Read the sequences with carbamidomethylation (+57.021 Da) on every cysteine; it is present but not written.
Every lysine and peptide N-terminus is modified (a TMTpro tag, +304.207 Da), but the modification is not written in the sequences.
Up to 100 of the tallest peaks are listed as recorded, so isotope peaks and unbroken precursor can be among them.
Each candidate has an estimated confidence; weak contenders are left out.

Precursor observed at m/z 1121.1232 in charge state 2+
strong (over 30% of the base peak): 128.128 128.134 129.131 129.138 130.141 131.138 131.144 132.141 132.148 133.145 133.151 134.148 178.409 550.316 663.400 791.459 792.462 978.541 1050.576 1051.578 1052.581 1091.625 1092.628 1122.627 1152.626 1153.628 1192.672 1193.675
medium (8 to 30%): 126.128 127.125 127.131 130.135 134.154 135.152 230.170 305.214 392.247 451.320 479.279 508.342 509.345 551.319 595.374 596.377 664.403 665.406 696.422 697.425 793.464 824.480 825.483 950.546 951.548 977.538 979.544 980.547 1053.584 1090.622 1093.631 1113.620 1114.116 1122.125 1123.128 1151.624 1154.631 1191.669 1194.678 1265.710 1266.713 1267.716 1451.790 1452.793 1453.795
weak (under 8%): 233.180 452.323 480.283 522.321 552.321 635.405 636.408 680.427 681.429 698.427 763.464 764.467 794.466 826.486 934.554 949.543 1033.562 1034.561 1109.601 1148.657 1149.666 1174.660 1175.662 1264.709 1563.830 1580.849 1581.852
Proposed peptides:
* SSALQWLTPEQTSGK (0.99)
Modified residues: only the fixed ones
Calculated mass: 2240.2298 Da
Precursor mass error: +0.9 ppm
Cleavages seen: 13 of 14
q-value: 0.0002
Source protein: Leukotriene A-4 hydrolase (LTA4H, P09960)
Protein positions: 113-127
Species: Homo sapiens
Residues the ladder does not order: P9-E10
What each peak is:
451.320 → y1
508.342 → y2
595.374 → y3
696.422 → y4
824.480 → y5
1050.576 → y7
1151.624 → y8
1264.709 → y9
392.247 → b1
479.279 → b2
550.316 → b3
663.400 → b4
791.459 → b5
977.538 → b6
1090.622 → b7
1191.669 → b8
522.321 → a3
635.405 → a4
763.464 → a5
949.543 → a6
305.214 → intact tag
126.128 → reporter
127.125 → reporter
127.131 → reporter
128.128 → reporter
128.134 → reporter
129.131 → reporter
129.138 → reporter
130.135 → reporter
130.141 → reporter
131.138 → reporter
131.144 → reporter
132.141 → reporter
132.148 → reporter
133.145 → reporter
133.151 → reporter
134.148 → reporter
134.154 → reporter
135.152 → reporter
452.323 → y1 iso1
480.283 → b2 iso1
509.345 → y2 iso1
551.319 → b3 iso1
552.321 → b3 iso2
596.377 → y3 iso1
636.408 → a4 iso1
664.403 → b4 iso1
665.406 → b4 iso2
697.425 → y4 iso1
698.427 → y4 iso2
764.467 → a5 iso1
792.462 → b5 iso1
793.464 → b5 iso2
794.466 → b5 iso3
825.483 → y5 iso1
826.486 → y5 iso2

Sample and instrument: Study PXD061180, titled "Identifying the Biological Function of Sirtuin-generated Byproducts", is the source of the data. Sample from Homo sapiens. The sample: strain: HCT116; material: cell lysate; extract: soluble fraction after 48-58 °C heat gradient; multiplexed treatments: water control, O-acetyl-ADP-ribose, ADP-ribose, nicotinamide, NAD, AMP (1 mM each). Enzymatic digestion was performed using trypsin. Instrument used: Orbitrap Fusion Lumos. Fragmentation used: HCD.